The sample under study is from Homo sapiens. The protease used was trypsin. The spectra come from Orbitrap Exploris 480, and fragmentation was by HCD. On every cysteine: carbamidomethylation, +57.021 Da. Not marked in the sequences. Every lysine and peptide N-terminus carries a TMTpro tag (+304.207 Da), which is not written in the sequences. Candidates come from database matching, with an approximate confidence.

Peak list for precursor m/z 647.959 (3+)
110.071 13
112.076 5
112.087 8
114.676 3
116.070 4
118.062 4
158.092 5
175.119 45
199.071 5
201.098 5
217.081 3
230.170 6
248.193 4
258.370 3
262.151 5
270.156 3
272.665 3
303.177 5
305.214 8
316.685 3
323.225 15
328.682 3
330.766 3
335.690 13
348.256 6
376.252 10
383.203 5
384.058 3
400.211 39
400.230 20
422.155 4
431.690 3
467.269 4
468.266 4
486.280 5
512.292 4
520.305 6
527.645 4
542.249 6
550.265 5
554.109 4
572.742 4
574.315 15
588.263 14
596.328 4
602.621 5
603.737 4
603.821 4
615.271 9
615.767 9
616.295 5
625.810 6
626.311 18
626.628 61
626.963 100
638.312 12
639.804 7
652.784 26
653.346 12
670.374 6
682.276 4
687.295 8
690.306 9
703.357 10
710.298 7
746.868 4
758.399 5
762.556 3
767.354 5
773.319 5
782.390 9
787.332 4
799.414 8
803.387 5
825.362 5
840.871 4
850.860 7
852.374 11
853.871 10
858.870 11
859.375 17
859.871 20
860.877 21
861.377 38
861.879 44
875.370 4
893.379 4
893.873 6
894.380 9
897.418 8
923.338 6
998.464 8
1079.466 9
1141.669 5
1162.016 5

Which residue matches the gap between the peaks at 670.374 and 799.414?
The gap amounts to 129.040; the matching residue is glutamate (E) at residue mass 129.043.

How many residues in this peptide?
A total of 14 residues.

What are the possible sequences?
AM[Oxidation]DECTDEGGRPQR
How sure: very high
Close rivals: none in contention

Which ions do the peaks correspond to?
112.087 is immonium R-NH3, 158.092 is y1-NH3, 175.119 is y1, 270.156 is y4-NH3++, 303.177 is y2, 305.214 is tag ion, 335.690 is y6++, 348.256 is a1, 376.252 is b1, 383.203 is y3-NH3, 400.211 is y7++, 400.230 is y3, 574.315 is b3-CH4SO, 588.263 is y10++, 596.328 is y5-NH3, 626.628 is precursor-CH4SO+++, 626.963 is precursor-CH4SO+++ 13C, 638.312 is b3, 652.784 is y11++, 653.346 is y6-NH3, 670.374 is y6, 703.357 is b4-CH4SO, 710.298 is y12++, 767.354 is b4, 782.390 is y7-NH3, 799.414 is y7, 875.370 is b13-H2O++, 897.418 is y8-NH3, 998.464 is y9-NH3, 1079.466 is b7-CH4SO

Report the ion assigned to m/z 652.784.
m/z 652.784 is assigned as y11++, that is, the last 11 residues (ECTDEGGRPQR), charge 2+.

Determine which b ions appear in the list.
b1, b3 and b4.

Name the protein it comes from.
Laminin subunit gamma-1 (LAMC1, P11047), residues 36 to 49.

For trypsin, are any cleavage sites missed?
No missed sites.